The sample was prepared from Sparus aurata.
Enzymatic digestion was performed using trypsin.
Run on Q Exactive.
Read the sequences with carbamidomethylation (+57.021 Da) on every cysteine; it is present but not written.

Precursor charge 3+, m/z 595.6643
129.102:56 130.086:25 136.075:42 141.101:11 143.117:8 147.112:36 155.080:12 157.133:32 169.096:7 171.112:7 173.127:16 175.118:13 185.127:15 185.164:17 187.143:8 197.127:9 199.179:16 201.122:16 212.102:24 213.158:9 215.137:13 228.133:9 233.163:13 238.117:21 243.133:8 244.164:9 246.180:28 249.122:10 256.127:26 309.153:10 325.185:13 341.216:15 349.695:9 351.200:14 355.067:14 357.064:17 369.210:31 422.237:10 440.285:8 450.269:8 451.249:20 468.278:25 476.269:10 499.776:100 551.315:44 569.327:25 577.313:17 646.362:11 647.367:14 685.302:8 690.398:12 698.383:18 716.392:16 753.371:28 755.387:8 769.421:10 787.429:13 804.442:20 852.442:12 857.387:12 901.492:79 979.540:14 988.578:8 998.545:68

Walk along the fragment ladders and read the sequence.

Precursor at m/z 595.6643 and 3+, hence neutral mass 1783.971 Da.

y series | from C-terminus | start H2O + H+ (19.018):
y1 147.112: +128.094 = K
y2 246.180: +99.068 = V
y4 476.269: +230.089 = tentatively E + T, or M + V, order unknown
y5 577.313: +101.044 = T
y6 690.398: +113.085 = L/I
y7 804.442: +114.044 = N
y8 901.492: +97.050 = P
y9 998.545: +97.053 = P
The last y ion falls 786.43 short of MH+, which corresponds to a stretch of undetermined residues

For the b series, read from the N-terminus and start from a proton (1.007):
b2 155.080: +154.073 = tentatively G + P, order unknown
b3 256.127: +101.047 = T
b4 369.210: +113.083 = L/I
b5 468.278: +99.068 = V
b6 569.327: +101.049 = T
b7 716.392: +147.065 = F
b8 787.429: +71.037 = A

That gives <gap 154.073>TLVTFAPPNLT<gap 230.089>VK; these steps do not settle the rest. L is written for L/I.

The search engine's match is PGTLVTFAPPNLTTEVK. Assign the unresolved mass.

Gap 154.073 -> PG (154.074)
Gap 230.089 -> TE (230.090)
The peptide's calculated mass is 1783.972 Da.

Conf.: 99%
Assignments:
499.776  y9++
901.492  y8
998.545  y9
129.102  y1-H2O
551.315  b6-H2O
147.112  y1
369.210  b4
246.180  y2
256.127  b3
130.086  y1-NH3
468.278  b5
569.327  b6
212.102  int PN
238.117  b3-H2O
804.442  y7
451.249  y8++
698.383  b7-H2O
577.313  y5
185.164  int LV-CO
173.127  int VT-CO
716.392  b7
201.122  int VT
341.216  a4
351.200  b4-H2O
325.185  int PNL
215.137  int TL
787.429  b8
155.080  b2
690.398  y6
141.101  int AP-CO
476.269  y4
422.237  int PPNL
309.153  int PPN
769.421  b8-H2O
249.122  int TF
197.127  int TL-H2O
228.133  a3
213.158  int LV
187.143  int TL-CO
450.269  b5-H2O
440.285  a5
169.096  int AP